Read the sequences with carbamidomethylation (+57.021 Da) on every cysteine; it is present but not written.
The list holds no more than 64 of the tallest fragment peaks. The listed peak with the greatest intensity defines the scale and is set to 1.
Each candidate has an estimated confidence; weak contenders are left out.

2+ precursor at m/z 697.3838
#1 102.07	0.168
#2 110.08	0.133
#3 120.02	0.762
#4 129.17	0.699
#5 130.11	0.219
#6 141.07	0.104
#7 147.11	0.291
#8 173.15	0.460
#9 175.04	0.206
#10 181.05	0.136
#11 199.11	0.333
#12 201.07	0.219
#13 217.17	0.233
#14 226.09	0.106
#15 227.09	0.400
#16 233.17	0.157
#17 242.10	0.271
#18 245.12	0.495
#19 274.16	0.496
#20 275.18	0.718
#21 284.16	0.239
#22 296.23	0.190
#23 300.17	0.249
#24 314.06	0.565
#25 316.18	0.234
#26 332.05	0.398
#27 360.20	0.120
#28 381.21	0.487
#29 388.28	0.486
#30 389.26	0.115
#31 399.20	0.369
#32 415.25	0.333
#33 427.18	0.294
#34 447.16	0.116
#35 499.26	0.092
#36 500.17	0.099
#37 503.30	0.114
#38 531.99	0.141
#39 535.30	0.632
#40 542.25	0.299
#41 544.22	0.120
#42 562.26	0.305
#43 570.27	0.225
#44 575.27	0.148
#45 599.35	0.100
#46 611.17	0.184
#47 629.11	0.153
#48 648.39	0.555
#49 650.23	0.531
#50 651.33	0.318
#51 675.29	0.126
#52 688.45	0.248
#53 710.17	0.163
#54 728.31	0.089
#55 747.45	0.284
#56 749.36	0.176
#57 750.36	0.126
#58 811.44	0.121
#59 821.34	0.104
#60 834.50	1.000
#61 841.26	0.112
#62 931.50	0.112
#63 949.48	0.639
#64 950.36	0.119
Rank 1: EDSLDSVLFLKK, probability 0.99
Modifications: none; Calculated monoisotopic mass: 1392.7500 Da; Error: +2.2 ppm; Bond coverage: 10 of 11; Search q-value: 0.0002; Observed mass: 1392.753 Da
Ion assignments:
147.11,y1
275.18,y2
388.28,y3
535.30,y4
648.39,y5
747.45,y6
834.50,y7
949.48,y8
531.99,y9^2+
575.27,y10^2+
245.12,b2
332.05,b3
931.50,y8-H2O
227.09,b2-H2O
314.06,b3-H2O
427.18,b4-H2O
542.25,b5-H2O
629.11,b6-H2O
728.31,b7-H2O
841.26,b8-H2O
102.07,a1
688.45,prec-H2O^2+
120.02,imm. F
389.26,y3 isotope
950.36,y8 isotope

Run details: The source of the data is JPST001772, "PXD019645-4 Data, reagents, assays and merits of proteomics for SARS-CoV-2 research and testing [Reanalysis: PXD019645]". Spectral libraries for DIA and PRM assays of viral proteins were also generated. Proteolysis: trypsin. Instrument = Orbitrap Fusion Lumos. MS2 resolution: low (0.5 m/z tolerance).